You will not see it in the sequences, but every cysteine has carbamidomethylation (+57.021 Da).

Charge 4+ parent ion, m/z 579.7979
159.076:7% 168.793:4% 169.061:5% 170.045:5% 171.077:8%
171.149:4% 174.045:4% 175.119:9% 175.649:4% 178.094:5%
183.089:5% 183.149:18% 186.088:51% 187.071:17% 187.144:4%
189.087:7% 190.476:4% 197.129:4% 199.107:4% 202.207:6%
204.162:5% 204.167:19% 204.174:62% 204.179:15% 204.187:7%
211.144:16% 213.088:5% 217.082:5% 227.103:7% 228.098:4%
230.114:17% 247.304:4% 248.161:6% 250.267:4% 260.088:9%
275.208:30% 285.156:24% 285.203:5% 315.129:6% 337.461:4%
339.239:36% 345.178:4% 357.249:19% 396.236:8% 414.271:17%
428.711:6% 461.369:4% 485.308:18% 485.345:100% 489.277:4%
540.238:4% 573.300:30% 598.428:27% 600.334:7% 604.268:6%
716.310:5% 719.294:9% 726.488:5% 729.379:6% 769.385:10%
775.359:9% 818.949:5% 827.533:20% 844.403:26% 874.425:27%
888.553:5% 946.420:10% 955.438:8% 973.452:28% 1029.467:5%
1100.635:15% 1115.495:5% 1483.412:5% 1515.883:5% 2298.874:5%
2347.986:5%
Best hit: RKPEEESGDSTSGETQIPLKK
Match confidence: 99%
Precursor mass error: +0.9 ppm
Intensity explained: 30%
Backbone bonds with an ion: 10 of 20
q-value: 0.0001
Observed mass: 2315.162 Da
Identified fragments: int. SGD = 260.088, y2 = 275.208, b2 = 285.203, int. PLK = 339.239, y7++ = 414.271, b7++ = 428.711, y4 = 485.345, y5 = 598.428, y6 = 726.488, b6 = 769.385, y7 = 827.533, y10 = 1100.635, b10 = 1115.495

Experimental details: Protease: trypsin. Note that the instrument was Q Exactive.